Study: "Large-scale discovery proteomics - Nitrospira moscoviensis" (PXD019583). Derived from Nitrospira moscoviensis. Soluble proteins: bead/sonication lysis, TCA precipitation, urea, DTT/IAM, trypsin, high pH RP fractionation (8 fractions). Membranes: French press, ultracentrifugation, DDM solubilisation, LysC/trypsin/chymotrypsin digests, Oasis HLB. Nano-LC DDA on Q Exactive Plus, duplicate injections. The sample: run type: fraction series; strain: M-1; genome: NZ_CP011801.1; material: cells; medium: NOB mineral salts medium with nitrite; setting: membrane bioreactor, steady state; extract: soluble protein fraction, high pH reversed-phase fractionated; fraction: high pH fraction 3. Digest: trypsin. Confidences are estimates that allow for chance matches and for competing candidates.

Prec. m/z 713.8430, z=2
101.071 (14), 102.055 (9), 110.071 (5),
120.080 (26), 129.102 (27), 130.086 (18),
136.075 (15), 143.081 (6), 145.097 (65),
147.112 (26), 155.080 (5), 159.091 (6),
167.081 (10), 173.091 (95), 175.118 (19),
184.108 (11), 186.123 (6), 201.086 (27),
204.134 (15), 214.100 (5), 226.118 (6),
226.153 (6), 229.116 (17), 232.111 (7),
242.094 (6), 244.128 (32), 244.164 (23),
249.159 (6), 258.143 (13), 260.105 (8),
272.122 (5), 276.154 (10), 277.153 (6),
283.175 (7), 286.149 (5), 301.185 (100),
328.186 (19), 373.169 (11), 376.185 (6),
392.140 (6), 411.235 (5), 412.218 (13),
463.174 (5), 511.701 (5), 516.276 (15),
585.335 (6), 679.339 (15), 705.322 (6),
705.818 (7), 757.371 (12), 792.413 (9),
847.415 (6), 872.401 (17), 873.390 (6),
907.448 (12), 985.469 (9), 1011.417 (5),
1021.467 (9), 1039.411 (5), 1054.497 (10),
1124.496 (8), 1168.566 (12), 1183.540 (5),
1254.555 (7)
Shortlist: {"TAAEFDLYSQPGK": "confident, 99%"}
Modified residues: none | Calculated monoisotopic mass: 1425.6776 Da | Share of listed intensity explained: 66% | Backbone bonds with an ion: 9 of 12 | Residues whose order the peaks leave open: T1-A2, D6-L7, S9-Q10
Peaks accounted for:
mz,ion
101.071,imm Q
102.055,imm E
120.080,imm F
129.102,y1-H2O
130.086,y1-NH3
136.075,imm Y
143.081,int. AA
145.097,a2
147.112,y1
155.080,b2-H2O
173.091,b2
186.123,y2-H2O
201.086,int. AE
204.134,y2
226.118,b3-H2O
229.116,int. DL
244.128,b3
249.159,int. LY-CO
272.122,int. AAE
277.153,int. LY
283.175,y3-H2O
301.185,y3
373.169,b4
376.185,int. FDL
411.235,y4-H2O
412.218,y4-NH3
516.276,y5
679.339,y6
907.448,y8